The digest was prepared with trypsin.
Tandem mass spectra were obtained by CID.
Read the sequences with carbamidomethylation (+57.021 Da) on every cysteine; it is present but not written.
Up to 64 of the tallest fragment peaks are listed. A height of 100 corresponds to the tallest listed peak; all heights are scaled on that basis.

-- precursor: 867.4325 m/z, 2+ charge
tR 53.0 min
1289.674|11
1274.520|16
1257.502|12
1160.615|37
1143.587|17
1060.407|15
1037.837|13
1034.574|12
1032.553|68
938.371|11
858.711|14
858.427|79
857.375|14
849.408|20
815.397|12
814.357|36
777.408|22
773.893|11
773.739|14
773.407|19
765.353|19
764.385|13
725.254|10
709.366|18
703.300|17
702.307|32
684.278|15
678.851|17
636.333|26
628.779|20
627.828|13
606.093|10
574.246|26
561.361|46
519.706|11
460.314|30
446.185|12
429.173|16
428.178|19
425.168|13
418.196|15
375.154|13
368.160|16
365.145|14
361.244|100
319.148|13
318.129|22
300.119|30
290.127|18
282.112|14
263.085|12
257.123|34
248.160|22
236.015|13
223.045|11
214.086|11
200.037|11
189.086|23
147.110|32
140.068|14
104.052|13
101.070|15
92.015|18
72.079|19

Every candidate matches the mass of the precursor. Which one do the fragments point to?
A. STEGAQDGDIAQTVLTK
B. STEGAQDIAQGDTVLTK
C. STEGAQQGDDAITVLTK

Candidate C. Ion matches (b and y): 11 for A, 11 for B and 14 for C.

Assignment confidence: firm
Peak labels: 361.244 (y3) | 858.427 (parent-18^2+) | 1032.553 (y10) | 561.361 (y5) | 1160.615 (y11) | 257.123 (int. QQ) | 147.110 (y1) | 702.307 (b7) | 460.314 (y4) | 300.119 (b3-18) | 636.333 (y12-17^2+) | 574.246 (b6) | 189.086 (b2) | 248.160 (y2) | 318.129 (b3) | 72.079 (Imm-V) | 428.178 (b5-18) | 1143.587 (y11-17) | 429.173 (int. QQGD) | 418.196 (a5) | 101.070 (Imm-Q) | 1060.407 (b11) | 375.154 (b4) | 764.385 (y15-18^2+) | 446.185 (b5) | 1257.502 (b13-17) | 815.397 (y16-17^2+)